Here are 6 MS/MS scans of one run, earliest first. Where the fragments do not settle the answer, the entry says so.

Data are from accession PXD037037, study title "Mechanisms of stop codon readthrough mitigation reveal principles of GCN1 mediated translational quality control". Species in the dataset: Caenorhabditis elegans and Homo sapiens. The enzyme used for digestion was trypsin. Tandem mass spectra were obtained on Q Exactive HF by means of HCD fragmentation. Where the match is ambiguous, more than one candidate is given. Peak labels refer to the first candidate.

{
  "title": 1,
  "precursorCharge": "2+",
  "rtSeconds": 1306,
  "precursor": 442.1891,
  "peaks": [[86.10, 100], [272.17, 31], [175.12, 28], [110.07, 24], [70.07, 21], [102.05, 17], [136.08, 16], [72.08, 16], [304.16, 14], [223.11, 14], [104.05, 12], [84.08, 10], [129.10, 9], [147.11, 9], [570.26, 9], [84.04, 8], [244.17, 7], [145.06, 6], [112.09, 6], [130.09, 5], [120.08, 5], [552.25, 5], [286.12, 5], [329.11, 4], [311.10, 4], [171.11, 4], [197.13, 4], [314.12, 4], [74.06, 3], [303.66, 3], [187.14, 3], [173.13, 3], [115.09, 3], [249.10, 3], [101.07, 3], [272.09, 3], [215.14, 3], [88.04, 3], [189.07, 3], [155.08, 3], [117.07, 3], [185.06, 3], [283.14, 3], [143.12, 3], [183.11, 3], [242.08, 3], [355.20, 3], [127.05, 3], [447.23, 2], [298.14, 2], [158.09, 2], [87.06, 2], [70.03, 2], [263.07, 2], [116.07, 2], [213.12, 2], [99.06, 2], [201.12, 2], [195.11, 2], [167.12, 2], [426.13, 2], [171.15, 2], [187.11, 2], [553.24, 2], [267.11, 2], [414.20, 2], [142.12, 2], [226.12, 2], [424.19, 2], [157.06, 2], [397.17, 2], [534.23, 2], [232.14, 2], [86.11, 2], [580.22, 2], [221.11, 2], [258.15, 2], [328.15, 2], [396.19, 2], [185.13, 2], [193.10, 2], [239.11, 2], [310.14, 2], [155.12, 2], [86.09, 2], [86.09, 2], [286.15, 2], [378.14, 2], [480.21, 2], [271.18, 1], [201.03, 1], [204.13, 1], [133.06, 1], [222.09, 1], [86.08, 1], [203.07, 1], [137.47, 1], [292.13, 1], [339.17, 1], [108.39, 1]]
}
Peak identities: no assignments
Shortlist: no peptide assigned

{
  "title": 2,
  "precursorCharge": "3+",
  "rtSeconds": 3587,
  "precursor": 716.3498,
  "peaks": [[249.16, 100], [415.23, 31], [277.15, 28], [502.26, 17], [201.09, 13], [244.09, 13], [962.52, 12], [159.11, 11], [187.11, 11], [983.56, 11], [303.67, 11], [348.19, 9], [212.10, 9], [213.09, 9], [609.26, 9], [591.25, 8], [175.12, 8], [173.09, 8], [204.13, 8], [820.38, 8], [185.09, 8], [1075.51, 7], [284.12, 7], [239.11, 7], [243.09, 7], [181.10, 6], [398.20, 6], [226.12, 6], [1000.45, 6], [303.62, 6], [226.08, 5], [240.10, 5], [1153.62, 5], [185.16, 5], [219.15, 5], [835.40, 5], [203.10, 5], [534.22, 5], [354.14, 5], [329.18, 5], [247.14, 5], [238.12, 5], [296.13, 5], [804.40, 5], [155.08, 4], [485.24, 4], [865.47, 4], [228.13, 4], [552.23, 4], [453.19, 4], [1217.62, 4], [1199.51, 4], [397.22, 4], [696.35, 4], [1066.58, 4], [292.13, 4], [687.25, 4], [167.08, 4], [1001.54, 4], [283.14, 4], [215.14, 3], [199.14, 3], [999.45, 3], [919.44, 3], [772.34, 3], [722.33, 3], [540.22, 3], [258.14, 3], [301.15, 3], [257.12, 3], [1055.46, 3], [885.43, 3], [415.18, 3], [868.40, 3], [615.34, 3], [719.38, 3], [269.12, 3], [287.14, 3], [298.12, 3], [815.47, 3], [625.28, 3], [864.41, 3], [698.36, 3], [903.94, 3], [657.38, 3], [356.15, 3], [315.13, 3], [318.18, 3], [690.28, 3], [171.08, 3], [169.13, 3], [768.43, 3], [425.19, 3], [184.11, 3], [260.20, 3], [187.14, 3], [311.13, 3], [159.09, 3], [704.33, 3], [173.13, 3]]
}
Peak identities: y2+ +GK = 204.13 | y3+ +N = 318.18 | y4+ +P = 415.23 | y5+ +S = 502.26 | y6+ +L = 615.34 | y8+ +VT = 815.47 | y10+ +PA = 983.56 | y12+ +SM[Oxidation] = 1217.62 | y16++ = 835.40 | b2+ +YI = 277.15 | b3+ +A = 348.19 | y2-NH3+ = 187.11 | y3-NH3+ = 301.15 | y4-H2O+ = 397.22 | y4-NH3+ = 398.20 | y5-NH3+ = 485.24 | y12-CH4SO+ = 1153.62 | a2+ = 249.16 | internal-PNG = 269.12 | internal-SPNG = 356.15 | internal-PSMHS = 540.22
Shortlist: {"YIAEPSMHSM[Oxidation]PAVTLSPNGK as its M+1 isotope": "95%"}

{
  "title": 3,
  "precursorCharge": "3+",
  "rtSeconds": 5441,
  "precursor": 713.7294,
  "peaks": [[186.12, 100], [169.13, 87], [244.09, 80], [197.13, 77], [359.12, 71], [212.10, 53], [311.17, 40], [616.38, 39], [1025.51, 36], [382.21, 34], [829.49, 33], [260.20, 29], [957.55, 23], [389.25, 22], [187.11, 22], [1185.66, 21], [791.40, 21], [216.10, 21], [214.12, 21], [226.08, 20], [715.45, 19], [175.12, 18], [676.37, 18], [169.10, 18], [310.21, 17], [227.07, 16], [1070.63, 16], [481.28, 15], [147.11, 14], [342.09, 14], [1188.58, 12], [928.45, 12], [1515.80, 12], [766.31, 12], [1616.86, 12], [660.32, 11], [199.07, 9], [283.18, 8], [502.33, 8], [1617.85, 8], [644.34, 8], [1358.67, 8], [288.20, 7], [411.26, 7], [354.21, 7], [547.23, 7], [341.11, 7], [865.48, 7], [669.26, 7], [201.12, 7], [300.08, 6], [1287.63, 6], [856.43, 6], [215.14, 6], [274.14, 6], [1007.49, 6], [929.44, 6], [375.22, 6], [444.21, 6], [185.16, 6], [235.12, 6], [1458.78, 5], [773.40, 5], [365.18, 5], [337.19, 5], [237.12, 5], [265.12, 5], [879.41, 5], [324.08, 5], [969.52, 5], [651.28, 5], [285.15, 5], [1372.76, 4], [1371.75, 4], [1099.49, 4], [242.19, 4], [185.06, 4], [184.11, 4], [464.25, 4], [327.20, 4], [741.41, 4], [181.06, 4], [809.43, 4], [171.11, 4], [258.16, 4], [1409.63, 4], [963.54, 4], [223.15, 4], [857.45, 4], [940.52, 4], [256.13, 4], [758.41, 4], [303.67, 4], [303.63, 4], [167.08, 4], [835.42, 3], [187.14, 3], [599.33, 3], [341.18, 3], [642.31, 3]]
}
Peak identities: y1+ +R = 175.12 | y2+ +L = 288.20 | y3+ +T = 389.25 | y4+ +I = 502.33 | y5+ +N = 616.38 | y6+ +V = 715.45 | y7+ +N = 829.49 | y8+ +Q = 957.55 | y9+ +L = 1070.63 | y10+ +D = 1185.66 | y11+ +K[Carboxymethyl] = 1371.75 | y12+ +S = 1458.78 | y13+ +G = 1515.80 | y13++ = 758.41 | y14+ +T = 1616.86 | y15++ +I = 865.48 | y17++ +PV = 963.54 | b2+ +NV = 214.12 | b3+ +P = 311.17 | y8-NH3+ = 940.52 | a2+ = 186.12 | a3+ = 283.18 | internal-PVI = 310.21 | internal-VNI = 327.20 | internal-PVIT = 411.26 | y11+ M+1 = 1372.76
Shortlist: {"NVPVITGSK[Carboxymethyl]DLQNVNITLR": "75%", "anything else": "25%"}

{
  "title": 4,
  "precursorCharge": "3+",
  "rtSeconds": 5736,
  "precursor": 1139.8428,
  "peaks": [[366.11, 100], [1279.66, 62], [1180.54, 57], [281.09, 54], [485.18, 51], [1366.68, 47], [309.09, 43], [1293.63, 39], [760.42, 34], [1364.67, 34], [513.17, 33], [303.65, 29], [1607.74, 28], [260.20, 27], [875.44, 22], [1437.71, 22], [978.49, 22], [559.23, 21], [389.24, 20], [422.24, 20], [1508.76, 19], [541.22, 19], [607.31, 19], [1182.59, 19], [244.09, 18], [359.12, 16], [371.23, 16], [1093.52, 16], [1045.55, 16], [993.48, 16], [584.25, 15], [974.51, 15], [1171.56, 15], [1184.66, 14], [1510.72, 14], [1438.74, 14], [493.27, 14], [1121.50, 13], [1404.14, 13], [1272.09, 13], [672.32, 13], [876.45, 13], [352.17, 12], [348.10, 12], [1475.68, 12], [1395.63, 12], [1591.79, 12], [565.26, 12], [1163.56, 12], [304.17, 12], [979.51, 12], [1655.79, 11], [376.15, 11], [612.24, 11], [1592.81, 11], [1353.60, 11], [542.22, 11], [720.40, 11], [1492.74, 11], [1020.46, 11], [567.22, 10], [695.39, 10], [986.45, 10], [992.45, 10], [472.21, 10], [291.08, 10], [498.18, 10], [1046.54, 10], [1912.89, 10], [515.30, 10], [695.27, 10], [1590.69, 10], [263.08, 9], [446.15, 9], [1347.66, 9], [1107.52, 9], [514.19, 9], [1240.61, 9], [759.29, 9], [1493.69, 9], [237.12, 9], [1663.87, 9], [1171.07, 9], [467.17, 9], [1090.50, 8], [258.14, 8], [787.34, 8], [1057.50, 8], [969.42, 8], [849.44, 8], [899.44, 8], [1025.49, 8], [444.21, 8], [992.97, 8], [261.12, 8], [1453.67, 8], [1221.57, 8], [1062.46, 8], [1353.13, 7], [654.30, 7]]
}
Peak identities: no assignments
Shortlist: not identified

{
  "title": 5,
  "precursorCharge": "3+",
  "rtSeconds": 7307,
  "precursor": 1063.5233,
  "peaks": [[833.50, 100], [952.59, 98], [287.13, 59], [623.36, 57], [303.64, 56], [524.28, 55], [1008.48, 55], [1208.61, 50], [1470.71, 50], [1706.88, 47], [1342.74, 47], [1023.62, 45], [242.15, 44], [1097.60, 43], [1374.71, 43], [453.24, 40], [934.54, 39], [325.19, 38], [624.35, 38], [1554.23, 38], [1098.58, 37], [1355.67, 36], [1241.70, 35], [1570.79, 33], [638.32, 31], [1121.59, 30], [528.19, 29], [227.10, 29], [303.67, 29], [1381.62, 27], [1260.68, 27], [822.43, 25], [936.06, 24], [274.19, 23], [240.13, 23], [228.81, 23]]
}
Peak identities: y5+ = 623.36 | y7+ +PI = 833.50 | y8+ +T = 934.54 | y9+ +Y = 1097.60 | y10+ +Y = 1260.68 | y11+ +N = 1374.71 | b3+ +SQA = 287.13 | y5-NH3++ = 303.67 | internal-AAV = 242.15
Shortlist: {"SQAFLEM[Oxidation]ASEEAAVTMVNYYTPITPHLR as its M+3 isotope": "45%", "SQAFLEMASEEAAVTM[Oxidation]VNYYTPITPHLR as its M+3 isotope": "45%"}

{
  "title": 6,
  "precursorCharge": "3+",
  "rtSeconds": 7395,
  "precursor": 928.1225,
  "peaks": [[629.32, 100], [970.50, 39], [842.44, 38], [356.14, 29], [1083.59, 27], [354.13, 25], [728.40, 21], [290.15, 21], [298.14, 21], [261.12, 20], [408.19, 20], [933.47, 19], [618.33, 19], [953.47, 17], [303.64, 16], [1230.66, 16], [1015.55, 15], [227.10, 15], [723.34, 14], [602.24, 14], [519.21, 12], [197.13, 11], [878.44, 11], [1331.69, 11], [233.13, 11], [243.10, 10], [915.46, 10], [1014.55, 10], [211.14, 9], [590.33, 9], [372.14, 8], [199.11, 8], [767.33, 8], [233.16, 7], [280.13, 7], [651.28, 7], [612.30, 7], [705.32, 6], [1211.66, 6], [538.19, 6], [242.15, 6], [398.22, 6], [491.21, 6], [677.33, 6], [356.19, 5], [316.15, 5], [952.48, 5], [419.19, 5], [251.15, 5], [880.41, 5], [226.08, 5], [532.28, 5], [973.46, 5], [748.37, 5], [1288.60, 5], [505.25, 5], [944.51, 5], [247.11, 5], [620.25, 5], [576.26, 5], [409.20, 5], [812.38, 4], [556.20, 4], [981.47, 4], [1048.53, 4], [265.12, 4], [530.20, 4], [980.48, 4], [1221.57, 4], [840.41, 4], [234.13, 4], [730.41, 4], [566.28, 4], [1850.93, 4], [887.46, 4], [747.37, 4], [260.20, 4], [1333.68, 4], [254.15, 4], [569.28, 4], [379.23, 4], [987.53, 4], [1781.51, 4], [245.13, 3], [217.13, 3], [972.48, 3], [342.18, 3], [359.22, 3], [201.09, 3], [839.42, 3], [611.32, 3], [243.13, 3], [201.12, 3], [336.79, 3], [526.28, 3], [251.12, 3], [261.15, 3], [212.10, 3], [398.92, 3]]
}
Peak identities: y2+ +DR = 290.15 | y3+ +E = 419.19 | y4+ +L = 532.28 | y5+ +P = 629.32 | y6+ +V = 728.40 | y7+ +N = 842.44 | y8+ +Q = 970.50 | y9+ +I = 1083.59 | y10+ +F = 1230.66 | y11+ +T = 1331.69 | b2+ +EK[Carboxymethyl] = 316.15 | b4+ +PY = 576.26 | b5+ +F = 723.34 | b7+ +PI = 933.47 | b10+ +PEE = 1288.60 | y5-H2O+ = 611.32 | y5-NH3+ = 612.30 | y6-NH3++ = 356.19 | y8-H2O+ = 952.48 | y8-NH3+ = 953.47 | b2-H2O+ = 298.14 | b5-H2O+ = 705.32 | b7-H2O+ = 915.46 | internal-VP = 197.13 | internal-PE-CO = 199.11 | internal-PI = 211.14 | internal-FP-CO = 217.13 | internal-PE = 227.10 | internal-PY-CO = 233.13 | internal-IQ = 242.15 | internal-LE = 243.13 | internal-FP = 245.13 | internal-YT-H2O = 247.11 | internal-PY = 261.12 | internal-YT = 265.12 | internal-QNV = 342.18 | internal-PEE = 356.14 | internal-PYFP = 505.25 | internal-PEEY = 519.21 | internal-PIPEE = 566.28 | internal-PYFPI = 618.33 | internal-PEEYTF = 767.33
Shortlist: {"EK[Carboxymethyl]PYFPIPEEYTFIQNVPLEDR": "75%", "anything else": "25%"}